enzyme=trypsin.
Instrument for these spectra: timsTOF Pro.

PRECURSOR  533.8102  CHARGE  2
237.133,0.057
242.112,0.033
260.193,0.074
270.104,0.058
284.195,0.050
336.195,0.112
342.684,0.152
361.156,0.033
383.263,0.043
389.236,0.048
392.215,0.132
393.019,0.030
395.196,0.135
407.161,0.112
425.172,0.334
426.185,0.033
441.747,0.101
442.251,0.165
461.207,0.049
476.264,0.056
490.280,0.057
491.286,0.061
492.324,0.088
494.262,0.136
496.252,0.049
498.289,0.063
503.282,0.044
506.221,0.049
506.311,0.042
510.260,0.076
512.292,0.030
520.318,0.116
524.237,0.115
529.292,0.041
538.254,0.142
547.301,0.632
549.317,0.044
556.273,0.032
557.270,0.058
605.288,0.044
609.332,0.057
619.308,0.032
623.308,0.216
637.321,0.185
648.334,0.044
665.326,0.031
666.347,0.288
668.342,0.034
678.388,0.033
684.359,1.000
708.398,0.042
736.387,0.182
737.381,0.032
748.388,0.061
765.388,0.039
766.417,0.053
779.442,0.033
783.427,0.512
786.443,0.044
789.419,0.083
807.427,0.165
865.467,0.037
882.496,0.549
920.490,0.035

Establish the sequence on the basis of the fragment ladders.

The precursor appears at m/z 533.8102 with charge 2+; its neutral mass is 1065.606 Da.

y ions in order from the C-terminus, measured from water plus a proton (19.018):
y2 260.193: +241.175 = possibly K + L/I (order not shown)
y3 389.236: +129.043 = E
y4 490.280: +101.044 = T
y5 547.301: +57.021 = G
y6 684.359: +137.058 = H
y7 783.427: +99.068 = V
y8 882.496: +99.069 = V
Last y ion to MH+: 184.12 = possibly A + L/I (order not shown)

Reading from the N-terminal end, the b series starts at a proton (1.007):
b ion 284.195: +283.188 = a gap, left open
b ion 383.263: +99.068 = V
b ion 520.318: +137.055 = H
b ion 678.388: +158.070 = possibly A + S, or G + T (order not shown)
b ion 807.427: +129.039 = E
Taking water and the last b ion from MH+ leaves 241.18 = possibly K + L/I (order not shown)

What the steps support is [gap 184.12]VVHGTE[gap 241.175]; they leave the rest open.

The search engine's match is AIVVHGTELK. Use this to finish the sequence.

AI weighs 184.121, for the gap of 184.12.
LK weighs 241.179, for the gap of 241.175.
Whole peptide: calculated 1065.618 Da, measured 1065.606.

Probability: 99%
Peak assignments: 237.13: internal VH | 260.19: y2 | 284.20: b3 | 342.68: y6^2+ | 383.26: b4 | 389.24: y3 | 392.22: y7^2+ | 425.17: internal HGTE | 441.75: y8^2+ | 490.28: y4 | 492.32: a5 | 498.29: y9^2+ | 520.32: b5 | 529.29: y5-18 | 547.30: y5 | 666.35: y6-18 | 678.39: b7 | 684.36: y6 | 783.43: y7 | 789.42: b8-18 | 807.43: b8 | 865.47: y8-17 | 882.50: y8